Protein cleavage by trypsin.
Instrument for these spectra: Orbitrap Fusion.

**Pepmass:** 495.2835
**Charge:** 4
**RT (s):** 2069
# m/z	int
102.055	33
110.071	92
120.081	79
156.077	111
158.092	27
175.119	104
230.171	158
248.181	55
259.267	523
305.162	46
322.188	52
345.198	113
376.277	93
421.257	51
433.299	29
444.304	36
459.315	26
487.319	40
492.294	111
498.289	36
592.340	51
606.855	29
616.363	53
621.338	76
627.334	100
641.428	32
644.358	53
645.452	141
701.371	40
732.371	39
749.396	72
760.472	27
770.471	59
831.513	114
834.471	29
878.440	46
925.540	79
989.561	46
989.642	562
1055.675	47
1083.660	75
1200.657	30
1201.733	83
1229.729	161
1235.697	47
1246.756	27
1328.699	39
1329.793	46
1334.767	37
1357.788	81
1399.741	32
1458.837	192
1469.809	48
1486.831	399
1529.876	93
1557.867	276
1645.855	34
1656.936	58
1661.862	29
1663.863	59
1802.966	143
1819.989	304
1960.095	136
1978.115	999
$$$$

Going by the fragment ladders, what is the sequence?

The precursor's neutral mass is 1977.105 Da, given m/z 495.2835 and charge 4+.

y series (read from the C-terminus; start 19.018, water plus a proton):
y1 175.119: +156.101 = R
y2 322.188: +147.069 = F
y3 421.257: +99.069 = V
y4 492.294: +71.037 = A
y5 621.338: +129.044 = E
y6 749.396: +128.058 = Q
y7 878.440: +129.044 = E
y8 1235.697: +357.257 = K(+229.16)
y9 1334.767: +99.070 = V
Remaining mass between the last y ion and MH+: 643.35 = a gap (residues unknown)

With a proton (1.007) as the starting point, the b ladder from the N-terminus reads:
b(n) 644.358: +643.351 = a gap (residues unknown)
b(n) 1229.729: +585.371 = a gap (residues unknown)
b(n) 1357.788: +128.059 = Q
b(n) 1486.831: +129.043 = E
b(n) 1557.867: +71.036 = A
b(n) 1656.936: +99.069 = V
MH+ - H2O - last b ion: 303.17 = a gap that may be F + R (this step gives no order)

Together the steps give [643.351 Da]VK(tmt)EQEAVFR, with each open stretch written as its mass.

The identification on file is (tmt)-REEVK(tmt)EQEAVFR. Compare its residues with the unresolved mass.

The gap of 643.351 is (tmt)-REE, calculated 643.349.
Whole peptide: calculated 1977.105 Da, measured 1977.105.

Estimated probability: 0.99
Explained peaks: imm E (102.055) | imm F (120.081) | y1-NH3 (158.092) | y1 (175.119) | intact tag (230.171) | y2-NH3 (305.162) | y2 (322.188) | y3 (421.257) | a2 (487.319) | y4 (492.294) | b2-NH3 (498.289) | b6-NH3²⁺ (606.855) | a3 (616.363) | y5 (621.338) | b3-NH3 (627.334) | b3 (644.358) | y6-NH3 (732.371) | y6 (749.396) | y7 (878.440) | precursor²⁺ (989.561) | b5-NH3 (1083.660) | a6 (1201.733) | b6 (1229.729) | y8 (1235.697) | a7 (1329.793) | y9 (1334.767) | b7 (1357.788) | a8 (1458.837) | b8-NH3 (1469.809) | b8 (1486.831) | a9 (1529.876) | b9 (1557.867) | b10 (1656.936) | precursor (1978.115)